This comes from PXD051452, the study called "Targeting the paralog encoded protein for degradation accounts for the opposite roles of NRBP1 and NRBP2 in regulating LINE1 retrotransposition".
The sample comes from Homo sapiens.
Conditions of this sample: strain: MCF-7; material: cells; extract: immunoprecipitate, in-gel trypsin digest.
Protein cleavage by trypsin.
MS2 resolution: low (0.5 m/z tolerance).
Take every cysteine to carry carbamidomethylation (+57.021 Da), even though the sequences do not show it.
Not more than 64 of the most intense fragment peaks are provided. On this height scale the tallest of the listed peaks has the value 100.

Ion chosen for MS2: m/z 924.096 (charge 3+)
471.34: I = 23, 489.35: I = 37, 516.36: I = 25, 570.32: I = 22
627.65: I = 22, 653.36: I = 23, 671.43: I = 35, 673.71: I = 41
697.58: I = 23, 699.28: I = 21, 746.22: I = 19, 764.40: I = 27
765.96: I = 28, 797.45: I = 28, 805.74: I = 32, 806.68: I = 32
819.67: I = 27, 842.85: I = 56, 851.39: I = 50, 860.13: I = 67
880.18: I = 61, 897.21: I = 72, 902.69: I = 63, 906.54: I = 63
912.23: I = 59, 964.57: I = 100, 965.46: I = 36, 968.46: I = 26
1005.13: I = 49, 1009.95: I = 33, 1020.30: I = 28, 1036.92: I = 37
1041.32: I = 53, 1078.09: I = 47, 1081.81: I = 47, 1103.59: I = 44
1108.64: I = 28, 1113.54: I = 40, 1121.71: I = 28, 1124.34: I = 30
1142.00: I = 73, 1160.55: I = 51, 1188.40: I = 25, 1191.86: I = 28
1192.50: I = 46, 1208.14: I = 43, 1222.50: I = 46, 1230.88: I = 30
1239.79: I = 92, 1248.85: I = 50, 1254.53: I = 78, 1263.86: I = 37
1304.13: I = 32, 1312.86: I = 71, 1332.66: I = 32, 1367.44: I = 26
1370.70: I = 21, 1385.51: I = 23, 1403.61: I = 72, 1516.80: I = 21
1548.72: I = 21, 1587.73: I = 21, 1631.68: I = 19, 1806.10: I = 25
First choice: LLEDGE[Methyl]DFNLGDALDSSNSM[Oxidation]QTIQK, low; else LLE[Methyl]DGEDFNLGDALDSSNSM[Oxidation]QTIQK, very low; else LLED[Methyl]GEDFNLGDALDSSNSM[Oxidation]QTIQK, very low
From protein: Keratin, type I cytoskeletal 18 (KRT18, P05783)
Taxon: Homo sapiens
Measured neutral mass: 2769.266 Da
Peaks accounted for, taking the likeliest candidate: 471.34 is b4 or y4-H2O, 489.35 is y4, 570.32 is y10++, 627.65 is y11++, 653.36 is b6-H2O, 671.43 is b6, 746.22 is y6-H2O, 764.40 is y6, 805.74 is y15++, 851.39 is y7, 860.13 is b16++, 1160.55 is b10, 1192.50 is b22++, 1208.14 is y22++, 1239.79 is b23-H2O++, 1248.85 is b23++, 1254.53 is y11, 1312.86 is b24++, 1332.66 is b12, 1367.44 is y12, 1385.51 is b13-H2O, 1403.61 is b13, 1516.80 is b14, 1631.68 is b15